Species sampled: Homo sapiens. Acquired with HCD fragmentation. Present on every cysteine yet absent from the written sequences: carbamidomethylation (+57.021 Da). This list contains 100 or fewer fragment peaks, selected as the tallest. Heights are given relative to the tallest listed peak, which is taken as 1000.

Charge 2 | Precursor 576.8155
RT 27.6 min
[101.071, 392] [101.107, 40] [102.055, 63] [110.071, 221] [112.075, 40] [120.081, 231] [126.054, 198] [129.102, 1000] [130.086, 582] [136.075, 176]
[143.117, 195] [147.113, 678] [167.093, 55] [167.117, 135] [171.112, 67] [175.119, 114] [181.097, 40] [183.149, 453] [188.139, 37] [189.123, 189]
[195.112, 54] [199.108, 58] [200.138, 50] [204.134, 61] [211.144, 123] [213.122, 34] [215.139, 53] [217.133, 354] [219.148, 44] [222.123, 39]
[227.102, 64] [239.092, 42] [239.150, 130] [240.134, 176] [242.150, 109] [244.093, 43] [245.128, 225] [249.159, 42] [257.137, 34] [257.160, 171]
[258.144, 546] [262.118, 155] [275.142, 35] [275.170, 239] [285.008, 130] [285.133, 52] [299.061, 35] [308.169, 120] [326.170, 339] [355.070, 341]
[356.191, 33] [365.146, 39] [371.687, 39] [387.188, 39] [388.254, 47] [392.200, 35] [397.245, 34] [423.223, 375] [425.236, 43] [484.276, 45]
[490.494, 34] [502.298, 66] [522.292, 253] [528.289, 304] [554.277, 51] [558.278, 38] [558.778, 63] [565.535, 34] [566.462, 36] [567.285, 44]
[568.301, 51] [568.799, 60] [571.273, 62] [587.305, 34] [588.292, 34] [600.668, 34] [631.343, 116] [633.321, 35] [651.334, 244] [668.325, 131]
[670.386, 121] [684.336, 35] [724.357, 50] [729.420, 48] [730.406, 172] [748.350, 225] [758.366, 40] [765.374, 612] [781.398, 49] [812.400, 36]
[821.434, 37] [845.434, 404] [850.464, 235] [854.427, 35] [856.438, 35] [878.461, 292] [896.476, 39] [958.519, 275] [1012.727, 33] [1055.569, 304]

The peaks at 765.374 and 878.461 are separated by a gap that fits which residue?
For a gap of 113.087, the match is leucine or isoleucine (L/I), with residue mass 113.084.

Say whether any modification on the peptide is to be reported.
No modifications to list.

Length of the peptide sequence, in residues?
The peptide is 10 residues long.

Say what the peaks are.
y1-H2O at 129.102, y1 at 147.113, b7 at 765.374, y1-NH3 at 130.086, y2-NH3 at 258.144, int(PL-CO) at 183.149, y7 at 845.434, Q immonium at 101.071, b4 at 423.223, int(PLD) at 326.170, y9 at 1055.569, y9++ at 528.289, b8 at 878.461, y8 at 958.519, b5 at 522.292, b6 at 651.334, y2 at 275.170, a8 at 850.464, b7-NH3 at 748.350, y6 at 730.406, y2-H2O at 257.160, a2 at 167.117, int(PLDVEN) at 668.325, int(PL) at 211.144, y5 at 631.343, int(IQ) at 242.150, y4 at 502.298, E immonium at 102.055, precursor-NH3++ iso1 at 568.799, b2 at 195.112, int(PLDVE) at 554.277, precursor-NH3++ at 568.301, y3 at 388.254, int(PLDV) at 425.236, int(EN) at 244.093, K immonium at 101.107, b6-H2O at 633.321, int(NIQ) at 356.191

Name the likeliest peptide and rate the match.
PPLDVENIQK, near certain